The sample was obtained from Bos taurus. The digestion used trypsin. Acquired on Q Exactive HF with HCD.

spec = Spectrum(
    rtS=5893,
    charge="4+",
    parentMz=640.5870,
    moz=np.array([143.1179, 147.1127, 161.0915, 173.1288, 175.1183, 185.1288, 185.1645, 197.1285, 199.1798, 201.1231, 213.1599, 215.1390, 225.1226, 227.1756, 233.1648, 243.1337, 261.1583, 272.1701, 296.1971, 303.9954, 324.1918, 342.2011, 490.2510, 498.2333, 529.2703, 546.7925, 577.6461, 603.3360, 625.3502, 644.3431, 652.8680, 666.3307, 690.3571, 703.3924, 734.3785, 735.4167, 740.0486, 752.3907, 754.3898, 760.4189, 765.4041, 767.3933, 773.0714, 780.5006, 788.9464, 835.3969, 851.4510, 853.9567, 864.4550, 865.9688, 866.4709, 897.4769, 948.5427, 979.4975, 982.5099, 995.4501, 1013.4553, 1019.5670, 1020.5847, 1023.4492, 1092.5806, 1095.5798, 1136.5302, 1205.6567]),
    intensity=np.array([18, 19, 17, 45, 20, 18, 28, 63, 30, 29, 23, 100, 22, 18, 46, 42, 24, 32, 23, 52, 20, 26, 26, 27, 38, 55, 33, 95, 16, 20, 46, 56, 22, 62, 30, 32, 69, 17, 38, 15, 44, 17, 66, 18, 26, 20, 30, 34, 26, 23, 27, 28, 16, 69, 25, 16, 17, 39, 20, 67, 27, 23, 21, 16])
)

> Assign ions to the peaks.
147.1127 -> y1, 173.1288 -> internal TV-CO, 185.1645 -> internal LV-CO, 199.1798 -> internal LL-CO, 201.1231 -> internal TV, 213.1599 -> internal LV, 215.1390 -> a2, 225.1226 -> b2-H2O, 227.1756 -> internal LL, 243.1337 -> b2, 324.1918 -> b3-H2O, 342.2011 -> b3, 490.2510 -> y9++, 529.2703 -> y5, 546.7925 -> y10++, 603.3360 -> y11++, 644.3431 -> y18+++, 652.8680 -> y12++, 666.3307 -> y6, 703.3924 -> y13++, 734.3785 -> b14++, 740.0486 -> y21+++, 752.3907 -> b21+++, 765.4041 -> y7, 773.0714 -> y22+++, 835.3969 -> b8-H2O, 853.9567 -> y16++, 897.4769 -> y17++, 979.4975 -> y9, 1023.4492 -> b10-H2O, 1092.5806 -> y10, 1136.5302 -> b11-H2O, 1205.6567 -> y11

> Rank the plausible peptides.
ELVDTAHSMGITVLLDVVHSHASK [almost certain]

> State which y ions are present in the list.
y1, y5, y6, y7, y9, y10, y11, y12, y13, y16, y17, y18, y21 and y22.

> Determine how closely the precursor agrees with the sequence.
That is an error of +1.0 ppm, since the calculated m/z is 640.5863.

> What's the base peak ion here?
Assignment for m/z 215.1390: a2, i.e. the first 2 residues (EL), charge 1+, minus CO.